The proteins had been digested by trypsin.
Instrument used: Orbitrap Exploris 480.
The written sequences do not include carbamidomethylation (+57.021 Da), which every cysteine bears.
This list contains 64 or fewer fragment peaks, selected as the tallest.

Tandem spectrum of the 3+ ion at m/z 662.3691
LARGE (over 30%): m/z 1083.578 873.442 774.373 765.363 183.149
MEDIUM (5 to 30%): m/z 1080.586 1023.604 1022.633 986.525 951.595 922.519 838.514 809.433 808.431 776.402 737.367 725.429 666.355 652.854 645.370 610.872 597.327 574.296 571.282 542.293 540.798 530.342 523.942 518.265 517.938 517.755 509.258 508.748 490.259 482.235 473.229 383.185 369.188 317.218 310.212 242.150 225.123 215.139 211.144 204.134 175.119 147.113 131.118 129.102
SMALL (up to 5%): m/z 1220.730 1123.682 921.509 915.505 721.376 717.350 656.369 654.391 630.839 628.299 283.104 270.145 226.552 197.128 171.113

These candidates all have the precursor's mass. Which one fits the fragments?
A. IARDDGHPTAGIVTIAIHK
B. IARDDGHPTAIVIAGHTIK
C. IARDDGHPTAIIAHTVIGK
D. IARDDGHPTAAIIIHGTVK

IARDDGHPTAIIAHTVIGK, listed as C. In terms of matched b and y ions, the counts are 12 for A, 14 for B, 20 for C and 14 for D.

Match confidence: secure, 99%
Annotated peaks: 147.113 -> y1+ +K; 204.134 -> y2+ +G; 317.218 -> y3+ +I; 654.391 -> y6+ +HTV; 725.429 -> y7+ +A; 838.514 -> y8+ +I; 951.595 -> y9+ +I; 1022.633 -> y10+ +A; 1123.682 -> y11+ +T; 1220.730 -> y12+ +P; 610.872 -> y12++; 571.282 -> b5+; 628.299 -> b6+ +G; 765.363 -> b7+ +H; 383.185 -> b7++; 482.235 -> b9++ +PT; 517.755 -> b10++ +A; 574.296 -> b11++ +I; 630.839 -> b12++ +I; 666.355 -> b13++ +A; 129.102 -> y1-H2O+; 473.229 -> b9-H2O++; 508.748 -> b10-H2O++; 776.402 -> b15-H2O++; 737.367 -> a7+; 656.369 -> parent-H2O+++; 270.145 -> internal-PTA
Probable second peptide in the scan: IQPIVGTTNPER/2 at m/z 662.86, with 175.119 -> y1+; 242.150 -> b2+; 717.350 -> y6+; 774.373 -> y7+; 873.442 -> y8+; 986.525 -> y9+; 1083.578 -> y10+